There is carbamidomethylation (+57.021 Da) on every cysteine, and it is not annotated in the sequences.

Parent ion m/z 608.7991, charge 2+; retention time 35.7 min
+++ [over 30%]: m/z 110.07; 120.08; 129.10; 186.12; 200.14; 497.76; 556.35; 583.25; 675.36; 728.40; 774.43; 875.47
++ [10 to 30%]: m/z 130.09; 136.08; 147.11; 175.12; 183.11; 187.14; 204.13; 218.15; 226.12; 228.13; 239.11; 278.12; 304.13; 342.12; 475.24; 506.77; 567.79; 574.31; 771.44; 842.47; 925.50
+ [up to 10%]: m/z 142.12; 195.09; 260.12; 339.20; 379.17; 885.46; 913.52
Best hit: M[Oxidation]GHTVTVWNR (secure, 99%)
PTMs: oxidation on M1 | Theoretical neutral mass: 1215.5819 Da | Precursor error: +1.5 ppm | Share of listed intensity explained: 39% | Source protein: Cytokine-like nuclear factor N-PAC (GLYR1, Q49A26) | Residues: 289-298 | Precursor neutral mass: 1215.584 Da
Annotated peaks: immonium H 110.07, y1 175.12, b3-CH4SO 278.12, b3 342.12, b4-CH4SO 379.17, y3 475.24, y8-H2O 2+ 497.76, y8 2+ 506.77, y4 574.31, y5 675.36, y6 774.43, y7 875.47

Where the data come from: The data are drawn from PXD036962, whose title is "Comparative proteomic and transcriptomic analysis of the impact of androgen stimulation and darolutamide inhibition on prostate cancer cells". Derived from Homo sapiens. Experimental condition: strain: VCaP; material: prostate cancer cell line. The protease used was trypsin. Setup: Q Exactive Plus, HCD.